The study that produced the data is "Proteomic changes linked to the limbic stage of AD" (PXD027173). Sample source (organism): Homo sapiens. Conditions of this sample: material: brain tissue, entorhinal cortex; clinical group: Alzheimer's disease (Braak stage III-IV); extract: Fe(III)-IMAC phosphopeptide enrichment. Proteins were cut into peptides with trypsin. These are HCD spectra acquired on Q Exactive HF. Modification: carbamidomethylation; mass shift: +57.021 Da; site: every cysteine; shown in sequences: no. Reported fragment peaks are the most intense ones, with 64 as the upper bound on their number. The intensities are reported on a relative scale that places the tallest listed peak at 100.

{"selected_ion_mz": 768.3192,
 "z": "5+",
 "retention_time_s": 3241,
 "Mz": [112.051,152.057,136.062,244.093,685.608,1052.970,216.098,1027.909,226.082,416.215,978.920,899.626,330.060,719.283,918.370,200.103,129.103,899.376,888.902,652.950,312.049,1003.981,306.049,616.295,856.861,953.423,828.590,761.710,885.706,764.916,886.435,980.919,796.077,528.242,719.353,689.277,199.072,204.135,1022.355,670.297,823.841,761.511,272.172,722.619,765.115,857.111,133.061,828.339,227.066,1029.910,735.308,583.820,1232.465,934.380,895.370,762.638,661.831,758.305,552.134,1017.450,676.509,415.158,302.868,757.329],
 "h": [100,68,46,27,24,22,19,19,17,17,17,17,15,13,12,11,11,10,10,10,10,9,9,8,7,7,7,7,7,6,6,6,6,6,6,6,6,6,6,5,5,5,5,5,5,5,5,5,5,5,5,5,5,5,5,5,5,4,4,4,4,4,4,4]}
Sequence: NEGNLENEGKPEDEVEPDDEGKS(+79.97)DEEEKPDAEGK (confidence 0.60); something unlisted (confidence 0.40)
Observed mass: 3836.560 Da
Peak labels: y2 +GK 204.14, y6 616.30, y18²⁺ 1027.91, y18³⁺ 685.61, y24³⁺ 918.37, b2 +NE 244.09, b4 +GN 415.16, b5 +L 528.24, y1-H2O 129.10, y18-H3PO4²⁺ 978.92, b2-H2O 226.08, b2-NH3 227.07, a2 216.10, p-NH3⁵⁺ 764.92, p-NH3⁵⁺ 13C 765.12